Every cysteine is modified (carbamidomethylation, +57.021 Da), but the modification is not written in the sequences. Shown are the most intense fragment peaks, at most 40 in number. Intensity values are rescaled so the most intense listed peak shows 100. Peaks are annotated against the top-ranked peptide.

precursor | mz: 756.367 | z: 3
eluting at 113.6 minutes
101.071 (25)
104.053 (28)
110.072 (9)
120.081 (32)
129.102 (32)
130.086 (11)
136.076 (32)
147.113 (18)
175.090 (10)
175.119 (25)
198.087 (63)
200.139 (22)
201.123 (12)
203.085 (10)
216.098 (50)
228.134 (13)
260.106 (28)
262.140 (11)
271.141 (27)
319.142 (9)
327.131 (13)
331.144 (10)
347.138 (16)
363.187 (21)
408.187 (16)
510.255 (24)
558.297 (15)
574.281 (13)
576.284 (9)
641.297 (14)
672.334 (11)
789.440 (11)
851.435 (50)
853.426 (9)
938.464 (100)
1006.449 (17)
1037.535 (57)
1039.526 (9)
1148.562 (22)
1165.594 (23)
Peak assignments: 147.11 y1 | 262.14 y2 | 363.19 y3 | 510.26 y4 | 641.30 y5 | 851.44 y7 | 938.46 y8 | 1037.54 y9 | 1165.59 y10 | 129.10 y1-H2O | 130.09 y1-NH3 | 1148.56 y10-NH3 | 1039.53 y19-H2O++ | 175.09 AM-CO internal | 198.09 GSA-H2O internal | 200.14 QV-CO internal | 203.09 AM internal | 216.10 GSA internal | 228.13 QV internal | 260.11 MQ internal | 331.14 AMQ internal | 347.14 GSAM internal | 101.07 imm Q | 104.05 imm M | 110.07 imm H | 120.08 imm F
Putative peptide: (ac)-EPHPPRGSAMQVSPLMFTDK (confidence 0.90)
Modified residues: acetylation on the N-terminus
Molecular formula: C99H155N27O30S2
Calculated mass: 2266.0875 Da
Matched intensity: 76%
Protein: Lipopolysaccharide-responsive and beige-like anchor protein (LRBA, P50851)
Order not fixed by the main ion series: E1-M10, P14-L15

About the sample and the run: Taxon: Homo sapiens. Experimental condition: strain: primary erythroid progenitor (CFU-E) cells; material: whole cell lysate; clinical group: healthy donor; treatment: unstimulated, growth factor deprived; method: label-free LC-MS/MS, Q Exactive. Note that fragmentation was by HCD.